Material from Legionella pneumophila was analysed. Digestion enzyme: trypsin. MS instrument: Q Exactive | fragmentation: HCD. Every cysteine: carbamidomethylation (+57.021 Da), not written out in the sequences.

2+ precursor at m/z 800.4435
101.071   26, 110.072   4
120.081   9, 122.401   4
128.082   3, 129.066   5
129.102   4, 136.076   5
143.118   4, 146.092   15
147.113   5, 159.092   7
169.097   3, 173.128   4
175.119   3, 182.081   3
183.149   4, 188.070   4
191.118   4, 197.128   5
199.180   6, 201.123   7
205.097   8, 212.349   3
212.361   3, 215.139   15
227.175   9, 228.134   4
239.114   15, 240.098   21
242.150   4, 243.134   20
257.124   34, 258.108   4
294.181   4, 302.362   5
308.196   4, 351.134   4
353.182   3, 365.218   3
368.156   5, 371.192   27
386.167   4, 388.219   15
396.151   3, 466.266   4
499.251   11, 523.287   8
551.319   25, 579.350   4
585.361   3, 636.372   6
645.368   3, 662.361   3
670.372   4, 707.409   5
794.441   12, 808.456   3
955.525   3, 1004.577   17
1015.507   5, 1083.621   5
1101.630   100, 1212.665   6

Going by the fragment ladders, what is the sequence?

Taking the precursor at m/z 800.4435 with its charge of 2+, we get a neutral mass of 1598.872 Da.

y series, C-terminal end first, starting from the mass of water plus a proton (19.018):
y1 147.113: +128.095 = K
y2 294.181: +147.068 = F
y3 365.218: +71.037 = A
y4 466.266: +101.048 = T
y5 523.287: +57.021 = G
y6 636.372: +113.085 = L/I
y7 707.409: +71.037 = A
y8 794.441: +87.032 = S
y10 1004.577: +210.136 = a gap that may be L/I + P (this step gives no order)
y11 1101.630: +97.053 = P
Last y ion to whole peptide (MH+): 498.25 = a gap that this step does not resolve

From a start of one proton (1.007), the b ions read from the N-terminal end:
b2 243.134: +242.127 = a gap that may be E + L/I, or K + N (this step gives no order)
b3 371.192: +128.058 = Q
b4 499.251: +128.059 = Q

Combined: <gap 242.127>QQP<gap 210.136>SALGTAFK. These steps give only the mass of each gap. L stands for leucine or isoleucine, which have the same mass.

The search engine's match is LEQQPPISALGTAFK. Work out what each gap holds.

242.127 = LE (calculated 242.127)
210.136 = PI (calculated 210.137)
Total: 1598.867 Da calculated, 1598.872 Da from the precursor.

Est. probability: 0.99
Annotation: immonium Q 101.071, immonium F 120.081, y1-H2O 129.102, y1 147.113, internal IS-CO 173.128, internal IS 201.123, a2 215.139, internal EQ-H2O 240.098, internal ALG 242.150, b2 243.134, internal QQ 257.124, internal EQ 258.108, y2 294.181, internal PPI 308.196, b3-H2O 353.182, y3 365.218, internal EQQ-H2O 368.156, b3 371.192, internal EQQ 386.167, y4 466.266, b4 499.251, y5 523.287, y11++ 551.319, internal PPISAL 579.350, y6 636.372, y13-H2O++ 670.372, y7 707.409, y8 794.441, y10 1004.577, y11-H2O 1083.621, y11 1101.630, y12-NH3 1212.665